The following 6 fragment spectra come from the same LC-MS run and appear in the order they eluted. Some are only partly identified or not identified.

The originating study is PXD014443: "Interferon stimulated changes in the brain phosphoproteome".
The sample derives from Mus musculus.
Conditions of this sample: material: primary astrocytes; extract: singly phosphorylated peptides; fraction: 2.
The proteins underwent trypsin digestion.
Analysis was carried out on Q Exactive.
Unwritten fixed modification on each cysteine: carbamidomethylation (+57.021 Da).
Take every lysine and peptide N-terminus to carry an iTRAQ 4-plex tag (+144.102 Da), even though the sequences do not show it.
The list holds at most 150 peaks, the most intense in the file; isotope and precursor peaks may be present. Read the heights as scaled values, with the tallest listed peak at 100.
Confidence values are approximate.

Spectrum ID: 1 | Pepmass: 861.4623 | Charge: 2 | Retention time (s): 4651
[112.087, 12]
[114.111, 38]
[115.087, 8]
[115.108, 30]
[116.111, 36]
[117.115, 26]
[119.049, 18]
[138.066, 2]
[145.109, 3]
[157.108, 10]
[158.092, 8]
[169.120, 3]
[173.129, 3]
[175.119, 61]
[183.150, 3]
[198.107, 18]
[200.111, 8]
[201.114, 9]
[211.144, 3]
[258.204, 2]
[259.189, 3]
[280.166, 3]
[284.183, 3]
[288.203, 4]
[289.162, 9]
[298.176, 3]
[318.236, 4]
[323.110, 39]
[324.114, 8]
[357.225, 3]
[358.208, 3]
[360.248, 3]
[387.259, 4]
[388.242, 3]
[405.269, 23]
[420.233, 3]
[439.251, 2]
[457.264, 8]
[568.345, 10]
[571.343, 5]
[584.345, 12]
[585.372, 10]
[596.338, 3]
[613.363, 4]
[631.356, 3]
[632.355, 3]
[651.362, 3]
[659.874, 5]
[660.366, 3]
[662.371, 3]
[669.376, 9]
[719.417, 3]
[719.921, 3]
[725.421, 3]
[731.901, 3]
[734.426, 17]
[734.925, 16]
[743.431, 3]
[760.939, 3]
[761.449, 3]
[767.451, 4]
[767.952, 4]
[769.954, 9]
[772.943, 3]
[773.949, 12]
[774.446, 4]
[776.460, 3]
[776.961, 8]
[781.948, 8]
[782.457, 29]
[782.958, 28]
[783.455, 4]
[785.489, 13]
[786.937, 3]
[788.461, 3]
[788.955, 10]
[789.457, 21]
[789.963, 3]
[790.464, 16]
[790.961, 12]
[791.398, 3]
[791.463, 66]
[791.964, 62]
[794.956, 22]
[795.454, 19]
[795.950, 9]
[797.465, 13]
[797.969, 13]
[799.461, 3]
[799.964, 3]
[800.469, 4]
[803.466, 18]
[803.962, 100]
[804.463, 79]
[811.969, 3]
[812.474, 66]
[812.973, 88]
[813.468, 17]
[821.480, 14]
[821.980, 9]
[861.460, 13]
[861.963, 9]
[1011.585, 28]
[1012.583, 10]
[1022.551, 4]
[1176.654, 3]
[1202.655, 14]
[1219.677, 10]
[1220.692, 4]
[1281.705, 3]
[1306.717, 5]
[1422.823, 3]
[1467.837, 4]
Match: RSS(+79.97)RPEVTPISLR
Probability correct: 0.90
Not ruled out: RS(+79.97)SRPEVTPISLR, probability 0.05
The site of the modification is ambiguous.
Peak labels for the leading candidate: 112.087 = R-NH3 immonium | 114.111 = reporter | 115.108 = reporter | 116.111 = reporter | 117.115 = reporter | 145.109 = tag ion | 157.108 = y1-H2O | 158.092 = y1-NH3 | 175.119 = y1 | 280.166 = internal VTP-H2O | 288.203 = y2 | 298.176 = internal VTP | 357.225 = y3-H2O | 358.208 = y3-NH3 | 360.248 = a2 | 388.242 = b2 | 420.233 = b6-H3PO4^2 | 457.264 = b3-H3PO4 | 568.345 = y5-NH3 | 584.345 = y10^2 | 585.372 = y5 | 613.363 = b4-H3PO4 | 662.371 = y12-H3PO4^2 | 725.421 = b12-H3PO4^2 | 785.489 = y7 | 812.474 = parent-H3PO4^2 | 812.973 = parent-H3PO4^2 13C | 813.468 = parent-H3PO4^2 13C2 | 861.460 = parent^2 | 861.963 = parent^2 13C | 1011.585 = y9 | 1012.583 = y9 13C

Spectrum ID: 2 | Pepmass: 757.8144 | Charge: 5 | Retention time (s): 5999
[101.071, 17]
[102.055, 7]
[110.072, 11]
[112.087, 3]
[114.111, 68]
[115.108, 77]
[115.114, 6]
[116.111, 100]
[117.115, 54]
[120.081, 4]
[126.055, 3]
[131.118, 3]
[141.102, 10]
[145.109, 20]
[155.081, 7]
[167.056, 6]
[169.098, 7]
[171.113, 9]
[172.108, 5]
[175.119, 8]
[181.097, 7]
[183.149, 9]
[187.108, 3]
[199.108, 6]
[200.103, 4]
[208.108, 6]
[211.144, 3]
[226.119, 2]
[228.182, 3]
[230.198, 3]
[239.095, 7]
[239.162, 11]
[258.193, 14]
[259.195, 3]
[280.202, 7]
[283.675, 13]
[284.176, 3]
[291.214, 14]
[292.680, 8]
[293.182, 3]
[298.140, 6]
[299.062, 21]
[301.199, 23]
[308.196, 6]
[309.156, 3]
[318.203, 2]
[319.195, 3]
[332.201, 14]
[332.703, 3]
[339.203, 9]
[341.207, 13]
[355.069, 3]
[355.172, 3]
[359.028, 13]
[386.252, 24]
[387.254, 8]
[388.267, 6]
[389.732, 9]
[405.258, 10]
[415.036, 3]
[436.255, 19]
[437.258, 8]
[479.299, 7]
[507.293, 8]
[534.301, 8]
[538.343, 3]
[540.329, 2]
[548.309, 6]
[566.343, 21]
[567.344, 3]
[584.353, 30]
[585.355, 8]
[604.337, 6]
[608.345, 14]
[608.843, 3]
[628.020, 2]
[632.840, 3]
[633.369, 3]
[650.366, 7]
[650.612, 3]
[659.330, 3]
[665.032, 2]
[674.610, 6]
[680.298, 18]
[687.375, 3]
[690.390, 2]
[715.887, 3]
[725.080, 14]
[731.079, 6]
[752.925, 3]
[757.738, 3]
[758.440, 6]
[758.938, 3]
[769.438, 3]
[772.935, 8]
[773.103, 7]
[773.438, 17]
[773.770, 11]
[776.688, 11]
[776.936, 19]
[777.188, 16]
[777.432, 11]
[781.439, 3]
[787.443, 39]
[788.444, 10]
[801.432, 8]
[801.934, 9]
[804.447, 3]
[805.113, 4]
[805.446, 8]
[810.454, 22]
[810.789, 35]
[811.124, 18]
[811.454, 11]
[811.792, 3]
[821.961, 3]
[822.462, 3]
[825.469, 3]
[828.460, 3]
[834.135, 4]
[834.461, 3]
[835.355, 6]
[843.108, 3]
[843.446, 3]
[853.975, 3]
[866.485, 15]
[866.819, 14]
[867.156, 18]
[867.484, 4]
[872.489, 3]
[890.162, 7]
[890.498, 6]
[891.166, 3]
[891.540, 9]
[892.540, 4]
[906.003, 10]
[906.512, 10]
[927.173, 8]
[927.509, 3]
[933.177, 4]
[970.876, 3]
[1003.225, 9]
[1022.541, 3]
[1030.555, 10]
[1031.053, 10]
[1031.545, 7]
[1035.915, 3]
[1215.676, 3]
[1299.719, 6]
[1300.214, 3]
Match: LQPTPPIQAPAPKPTAAPRPLDRES(+79.97)PGVENK
Probability correct: 0.80
Not ruled out: LQPTPPIQAPAPKPT(+79.97)AAPRPLDRESPGVENK, probability 0.10
The site of the modification is ambiguous.
Peak labels for the leading candidate: 101.071 = Q immonium | 102.055 = E immonium | 112.087 = R-NH3 immonium | 114.111 = reporter | 115.108 = reporter | 115.114 = reporter | 116.111 = reporter | 117.115 = reporter | 145.109 = tag ion | 230.198 = a1 | 258.193 = b1 | 259.195 = b1 13C | 291.214 = y1 | 308.196 = internal PPI | 339.203 = internal PIQ | 386.252 = b2 | 387.254 = b2 13C | 405.258 = y2 | 436.255 = internal PPIQ | 437.258 = internal PPIQ 13C | 507.293 = internal PPIQA | 534.301 = y3 | 538.343 = internal PAPK | 566.343 = b4-H2O | 567.344 = b4-H2O 13C | 584.353 = b4 | 585.355 = b4 13C | 633.369 = y4 | 690.390 = y5 | 769.438 = y6-H2O | 787.443 = y6 | 788.444 = y6 13C | 843.108 = y20^3 | 843.446 = y20^3 13C | 891.540 = b7 | 892.540 = b7 13C | 1030.555 = y18-H3PO4^2 | 1031.053 = y18-H3PO4^2 13C

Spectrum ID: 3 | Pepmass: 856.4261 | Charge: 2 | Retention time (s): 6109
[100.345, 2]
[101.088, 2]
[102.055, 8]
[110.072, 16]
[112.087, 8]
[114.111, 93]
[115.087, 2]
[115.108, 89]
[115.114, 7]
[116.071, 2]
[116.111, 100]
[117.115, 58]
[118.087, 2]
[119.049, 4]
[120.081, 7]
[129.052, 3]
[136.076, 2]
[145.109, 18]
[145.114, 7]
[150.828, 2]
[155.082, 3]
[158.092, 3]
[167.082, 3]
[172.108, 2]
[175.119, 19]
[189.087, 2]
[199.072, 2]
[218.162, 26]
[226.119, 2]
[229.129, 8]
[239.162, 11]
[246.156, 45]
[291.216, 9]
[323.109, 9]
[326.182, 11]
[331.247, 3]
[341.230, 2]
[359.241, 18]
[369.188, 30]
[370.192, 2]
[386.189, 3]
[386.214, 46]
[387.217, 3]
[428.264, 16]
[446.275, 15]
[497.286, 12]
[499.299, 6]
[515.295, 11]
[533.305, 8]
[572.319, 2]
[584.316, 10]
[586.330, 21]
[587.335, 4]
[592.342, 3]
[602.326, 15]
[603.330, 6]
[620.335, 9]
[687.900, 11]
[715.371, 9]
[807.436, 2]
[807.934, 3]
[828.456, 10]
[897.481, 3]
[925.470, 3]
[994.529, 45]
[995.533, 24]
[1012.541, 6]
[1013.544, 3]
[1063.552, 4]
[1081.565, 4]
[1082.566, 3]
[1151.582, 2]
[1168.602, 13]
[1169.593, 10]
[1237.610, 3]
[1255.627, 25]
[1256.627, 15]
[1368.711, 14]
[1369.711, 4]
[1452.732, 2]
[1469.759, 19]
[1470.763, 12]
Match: TISSSPS(+79.97)IESLPGGR
Probability correct: 0.90
Not ruled out: TISSS(+79.97)PSIESLPGGR, probability 0.05
The site of the modification is ambiguous.
Peak labels for the leading candidate: 102.055 = E immonium | 112.087 = R-NH3 immonium | 114.111 = reporter | 115.108 = reporter | 115.114 = reporter | 116.111 = reporter | 117.115 = reporter | 145.109 = tag ion | 155.082 = internal PG | 158.092 = y1-NH3 | 175.119 = y1 | 218.162 = a1 | 246.156 = b1 | 331.247 = a2 | 341.230 = b2-H2O | 359.241 = b2 | 369.188 = y4-NH3 | 370.192 = y4-NH3 13C | 386.214 = y4 | 387.217 = y4 13C | 428.264 = b3-H2O | 446.275 = b3 | 499.299 = y5 | 515.295 = b4-H2O | 533.305 = b4 | 586.330 = y6 | 587.335 = y6 13C | 592.342 = a5 | 602.326 = b5-H2O | 603.330 = b5-H2O 13C | 620.335 = b5 | 715.371 = y7 | 807.436 = parent-H3PO4^2 | 807.934 = parent-H3PO4^2 13C | 828.456 = y8 | 897.481 = y9-H3PO4 | 994.529 = y10-H3PO4 | 995.533 = y10-H3PO4 13C | 1081.565 = y11-H3PO4 | 1082.566 = y11-H3PO4 13C | 1168.602 = y12-H3PO4 | 1255.627 = y13-H3PO4 | 1256.627 = y13-H3PO4 13C | 1368.711 = y14-H3PO4 | 1369.711 = y14-H3PO4 13C

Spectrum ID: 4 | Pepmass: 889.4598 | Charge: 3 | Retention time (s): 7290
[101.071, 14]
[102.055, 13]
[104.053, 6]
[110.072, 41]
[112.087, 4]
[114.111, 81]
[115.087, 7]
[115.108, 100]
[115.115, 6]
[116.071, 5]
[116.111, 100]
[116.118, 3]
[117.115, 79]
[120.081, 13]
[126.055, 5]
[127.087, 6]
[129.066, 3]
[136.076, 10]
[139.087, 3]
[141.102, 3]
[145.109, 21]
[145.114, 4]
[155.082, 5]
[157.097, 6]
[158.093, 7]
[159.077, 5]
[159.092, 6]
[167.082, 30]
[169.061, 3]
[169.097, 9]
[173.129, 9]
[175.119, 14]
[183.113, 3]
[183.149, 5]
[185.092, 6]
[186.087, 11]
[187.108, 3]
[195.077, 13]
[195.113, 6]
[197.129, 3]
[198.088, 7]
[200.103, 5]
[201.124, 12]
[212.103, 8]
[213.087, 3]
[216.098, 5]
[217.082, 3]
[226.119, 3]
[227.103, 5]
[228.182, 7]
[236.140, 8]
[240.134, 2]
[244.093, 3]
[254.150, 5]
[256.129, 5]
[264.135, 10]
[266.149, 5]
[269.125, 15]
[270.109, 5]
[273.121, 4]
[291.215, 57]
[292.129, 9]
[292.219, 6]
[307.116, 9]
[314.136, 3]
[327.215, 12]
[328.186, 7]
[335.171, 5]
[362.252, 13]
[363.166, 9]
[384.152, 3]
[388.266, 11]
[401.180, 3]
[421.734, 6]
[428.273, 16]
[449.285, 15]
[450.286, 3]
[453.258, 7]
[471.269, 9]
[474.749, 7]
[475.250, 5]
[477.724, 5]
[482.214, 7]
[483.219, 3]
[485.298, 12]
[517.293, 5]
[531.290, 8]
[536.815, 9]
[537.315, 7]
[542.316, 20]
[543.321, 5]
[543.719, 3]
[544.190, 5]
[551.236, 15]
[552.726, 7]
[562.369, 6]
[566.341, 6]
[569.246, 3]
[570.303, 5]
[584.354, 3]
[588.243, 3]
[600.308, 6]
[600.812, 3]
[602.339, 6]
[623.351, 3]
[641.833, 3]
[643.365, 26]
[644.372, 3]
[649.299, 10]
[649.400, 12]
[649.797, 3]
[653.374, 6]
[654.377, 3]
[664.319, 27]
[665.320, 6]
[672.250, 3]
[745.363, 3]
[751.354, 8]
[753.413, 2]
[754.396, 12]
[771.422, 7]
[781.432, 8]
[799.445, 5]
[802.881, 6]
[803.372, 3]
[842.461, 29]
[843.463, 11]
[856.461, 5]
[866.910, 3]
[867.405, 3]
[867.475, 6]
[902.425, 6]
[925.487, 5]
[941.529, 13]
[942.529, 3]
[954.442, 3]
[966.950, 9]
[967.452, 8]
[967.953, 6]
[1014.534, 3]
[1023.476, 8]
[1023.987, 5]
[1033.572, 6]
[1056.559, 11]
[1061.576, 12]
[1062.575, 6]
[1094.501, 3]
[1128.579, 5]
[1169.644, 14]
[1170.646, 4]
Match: S(+79.97)LGSLSQGSANATVLDVAQTGGHK
Probability correct: 0.90
Peak labels: 101.071 = Q immonium | 110.072 = H immonium | 114.111 = reporter | 115.108 = reporter | 115.115 = reporter | 116.111 = reporter | 116.118 = reporter | 117.115 = reporter | 145.109 = tag ion | 198.088 = internal GSA-H2O | 216.098 = internal GSA | 273.121 = internal SQG | 291.215 = y1 | 292.219 = y1 13C | 327.215 = b2-H3PO4 | 328.186 = internal VLD | 421.734 = y7^2 | 428.273 = y2 | 471.269 = y8^2 | 482.214 = b3 | 483.219 = b3 13C | 485.298 = y3 | 542.316 = y4 | 543.321 = y4 13C | 551.236 = b4-H2O | 569.246 = b4 | 584.354 = b5-H3PO4 | 643.365 = y5 | 644.372 = y5 13C | 664.319 = b5-H2O | 665.320 = b5-H2O 13C | 751.354 = b6-H2O | 753.413 = y6-H2O | 754.396 = y6-NH3 | 771.422 = y6 | 799.445 = b7-H3PO4 | 842.461 = y7 | 843.463 = y7 13C | 856.461 = b8-H3PO4 | 941.529 = y8 | 942.529 = y8 13C | 954.442 = b8 | 1014.534 = b10-H3PO4 | 1023.476 = b9-H2O | 1056.559 = y9 | 1094.501 = b10-H2O | 1128.579 = b11-H3PO4 | 1169.644 = y10 | 1170.646 = y10 13C

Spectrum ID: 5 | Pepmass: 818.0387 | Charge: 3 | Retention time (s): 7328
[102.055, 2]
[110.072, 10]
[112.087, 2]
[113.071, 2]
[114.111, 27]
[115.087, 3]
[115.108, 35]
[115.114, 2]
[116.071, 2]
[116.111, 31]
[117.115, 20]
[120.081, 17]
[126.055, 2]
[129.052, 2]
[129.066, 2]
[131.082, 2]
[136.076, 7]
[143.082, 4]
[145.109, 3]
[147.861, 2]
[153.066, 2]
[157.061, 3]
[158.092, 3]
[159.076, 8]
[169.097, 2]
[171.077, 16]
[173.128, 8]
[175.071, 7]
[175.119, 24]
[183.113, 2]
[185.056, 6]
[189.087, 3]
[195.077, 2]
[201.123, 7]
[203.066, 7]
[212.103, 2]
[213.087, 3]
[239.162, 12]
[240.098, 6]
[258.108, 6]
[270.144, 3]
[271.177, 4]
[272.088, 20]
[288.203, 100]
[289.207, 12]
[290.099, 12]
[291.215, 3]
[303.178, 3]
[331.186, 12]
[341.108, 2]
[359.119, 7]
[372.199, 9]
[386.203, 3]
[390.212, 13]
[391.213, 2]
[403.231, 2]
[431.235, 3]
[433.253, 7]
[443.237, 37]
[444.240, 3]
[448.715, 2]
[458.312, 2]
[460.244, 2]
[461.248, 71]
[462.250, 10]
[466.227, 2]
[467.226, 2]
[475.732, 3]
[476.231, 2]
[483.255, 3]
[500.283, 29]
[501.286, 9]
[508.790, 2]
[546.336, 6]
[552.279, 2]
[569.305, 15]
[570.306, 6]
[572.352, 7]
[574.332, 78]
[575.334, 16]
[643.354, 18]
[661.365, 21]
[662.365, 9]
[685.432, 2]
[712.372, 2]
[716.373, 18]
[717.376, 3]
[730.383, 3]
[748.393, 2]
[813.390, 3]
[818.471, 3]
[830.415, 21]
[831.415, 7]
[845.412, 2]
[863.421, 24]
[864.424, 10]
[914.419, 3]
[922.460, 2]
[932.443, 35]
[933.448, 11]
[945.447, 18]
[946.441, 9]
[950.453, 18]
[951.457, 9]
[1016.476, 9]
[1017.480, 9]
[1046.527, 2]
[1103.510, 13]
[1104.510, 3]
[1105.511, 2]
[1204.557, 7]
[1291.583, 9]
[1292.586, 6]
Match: SASAISSDSISTSADNFS(+79.97)PDLR
Probability correct: 0.99
Peak labels: 112.087 = R-NH3 immonium | 114.111 = reporter | 115.108 = reporter | 115.114 = reporter | 116.111 = reporter | 117.115 = reporter | 120.081 = F immonium | 131.082 = internal AS-CO | 145.109 = tag ion | 157.061 = internal SS-H2O | 158.092 = y1-NH3 | 159.076 = internal AS | 171.077 = internal ST-H2O | 173.128 = internal IS-CO | 175.071 = internal SS | 175.119 = y1 | 183.113 = internal IS-H2O | 185.056 = internal SD-H2O | 189.087 = internal ST | 201.123 = internal IS | 203.066 = internal SD | 213.087 = internal PD | 271.177 = y2-NH3 | 272.088 = internal SSD-H2O | 288.203 = y2 | 289.207 = y2 13C | 290.099 = internal SSD | 303.178 = b2 | 372.199 = b3-H2O | 386.203 = y3-NH3 | 390.212 = b3 | 391.213 = b3 13C | 403.231 = y3 | 433.253 = a4 | 443.237 = b4-H2O | 444.240 = b4-H2O 13C | 461.248 = b4 | 462.250 = b4 13C | 483.255 = y4-NH3 | 500.283 = y4 | 501.286 = y4 13C | 546.336 = a5 | 569.305 = y5-H3PO4 | 570.306 = y5-H3PO4 13C | 574.332 = b5 | 575.334 = b5 13C | 643.354 = b6-H2O | 661.365 = b6 | 662.365 = b6 13C | 716.373 = y6-H3PO4 | 717.376 = y6-H3PO4 13C | 730.383 = b7-H2O | 748.393 = b7 | 830.415 = y7-H3PO4 | 831.415 = y7-H3PO4 13C | 845.412 = b8-H2O | 863.421 = b8 | 864.424 = b8 13C | 922.460 = a9 | 932.443 = b9-H2O | 933.448 = b9-H2O 13C | 945.447 = y8-H3PO4 | 950.453 = b9 | 951.457 = b9 13C | 1016.476 = y9-H3PO4 | 1017.480 = y9-H3PO4 13C | 1103.510 = y10-H3PO4 | 1104.510 = y10-H3PO4 13C | 1105.511 = y10-H3PO4 13C2 | 1204.557 = y11-H3PO4 | 1291.583 = y12-H3PO4 | 1292.586 = y12-H3PO4 13C

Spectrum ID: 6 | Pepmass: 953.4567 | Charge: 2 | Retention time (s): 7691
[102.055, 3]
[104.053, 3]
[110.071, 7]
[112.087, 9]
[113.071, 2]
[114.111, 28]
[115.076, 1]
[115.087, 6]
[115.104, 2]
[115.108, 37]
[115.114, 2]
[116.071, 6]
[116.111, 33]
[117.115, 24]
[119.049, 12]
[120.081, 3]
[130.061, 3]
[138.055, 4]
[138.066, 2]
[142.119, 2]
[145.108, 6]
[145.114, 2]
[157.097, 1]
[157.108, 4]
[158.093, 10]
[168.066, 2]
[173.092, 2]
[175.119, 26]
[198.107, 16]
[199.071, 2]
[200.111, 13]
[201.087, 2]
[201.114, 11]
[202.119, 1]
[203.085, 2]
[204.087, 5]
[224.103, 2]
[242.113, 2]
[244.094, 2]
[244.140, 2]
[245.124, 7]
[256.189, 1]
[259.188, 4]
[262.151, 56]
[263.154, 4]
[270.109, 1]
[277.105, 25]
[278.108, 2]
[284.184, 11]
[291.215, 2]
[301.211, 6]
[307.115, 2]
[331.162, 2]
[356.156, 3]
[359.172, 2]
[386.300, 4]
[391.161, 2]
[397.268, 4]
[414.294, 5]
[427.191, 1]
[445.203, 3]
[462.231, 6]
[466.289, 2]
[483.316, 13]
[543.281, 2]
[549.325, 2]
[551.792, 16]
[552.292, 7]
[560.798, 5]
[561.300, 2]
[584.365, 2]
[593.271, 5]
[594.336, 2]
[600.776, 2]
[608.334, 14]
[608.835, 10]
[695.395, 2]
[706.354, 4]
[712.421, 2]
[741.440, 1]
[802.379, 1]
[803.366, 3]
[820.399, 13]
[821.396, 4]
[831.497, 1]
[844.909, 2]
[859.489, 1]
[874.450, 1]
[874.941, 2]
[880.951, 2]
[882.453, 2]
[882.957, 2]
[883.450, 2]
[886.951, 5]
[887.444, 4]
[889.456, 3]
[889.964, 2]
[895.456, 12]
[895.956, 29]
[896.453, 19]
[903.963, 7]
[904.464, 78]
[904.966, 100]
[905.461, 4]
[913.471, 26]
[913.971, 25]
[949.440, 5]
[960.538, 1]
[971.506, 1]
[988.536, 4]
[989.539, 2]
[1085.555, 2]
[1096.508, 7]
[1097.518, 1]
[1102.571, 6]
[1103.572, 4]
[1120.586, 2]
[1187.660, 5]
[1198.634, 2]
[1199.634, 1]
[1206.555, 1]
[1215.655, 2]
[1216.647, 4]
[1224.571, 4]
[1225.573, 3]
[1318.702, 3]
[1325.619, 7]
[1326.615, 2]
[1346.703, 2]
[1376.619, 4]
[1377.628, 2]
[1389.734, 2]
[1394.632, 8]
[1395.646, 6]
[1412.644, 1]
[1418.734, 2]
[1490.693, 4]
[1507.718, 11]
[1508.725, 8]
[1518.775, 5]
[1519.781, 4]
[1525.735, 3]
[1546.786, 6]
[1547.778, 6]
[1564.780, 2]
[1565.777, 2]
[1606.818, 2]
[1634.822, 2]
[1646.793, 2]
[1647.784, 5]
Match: RLS(+79.97)TQFENLMAESR
Probability correct: 0.98
Peak labels: 102.055 = E immonium | 104.053 = M immonium | 112.087 = R-NH3 immonium | 114.111 = reporter | 115.104 = reporter | 115.108 = reporter | 115.114 = reporter | 116.111 = reporter | 117.115 = reporter | 120.081 = F immonium | 145.108 = tag ion | 157.108 = y1-H2O | 158.093 = y1-NH3 | 173.092 = internal AE-CO | 175.119 = y1 | 201.087 = internal AE | 203.085 = internal MA | 244.094 = internal EN | 244.140 = y2-H2O | 245.124 = y2-NH3 | 262.151 = y2 | 263.154 = y2 13C | 301.211 = b1 | 359.172 = internal NLM | 386.300 = a2 | 391.161 = internal FEN | 397.268 = b2-NH3 | 414.294 = b2 | 445.203 = y4-NH3 | 462.231 = y4 | 483.316 = b3-H3PO4 | 551.792 = b8-H3PO4^2 | 552.292 = b8-H3PO4^2 13C | 584.365 = b4-H3PO4 | 593.271 = y5 | 600.776 = b8^2 | 608.334 = b9-H3PO4^2 | 608.835 = b9-H3PO4^2 13C | 706.354 = y6 | 712.421 = b5-H3PO4 | 820.399 = y7 | 821.396 = y7 13C | 859.489 = b6-H3PO4 | 904.464 = parent-H3PO4^2 | 904.966 = parent-H3PO4^2 13C | 905.461 = parent-H3PO4^2 13C2 | 949.440 = y8 | 988.536 = b7-H3PO4 | 989.539 = b7-H3PO4 13C | 1096.508 = y9 | 1097.518 = y9 13C | 1102.571 = b8-H3PO4 | 1103.572 = b8-H3PO4 13C | 1206.555 = y10-H2O | 1215.655 = b9-H3PO4 | 1224.571 = y10 | 1225.573 = y10 13C | 1325.619 = y11 | 1326.615 = y11 13C | 1346.703 = b10-H3PO4 | 1394.632 = y12-H3PO4 | 1395.646 = y12-H3PO4 13C | 1507.718 = y13-H3PO4 | 1508.725 = y13-H3PO4 13C | 1546.786 = b12-H3PO4 | 1547.778 = b12-H3PO4 13C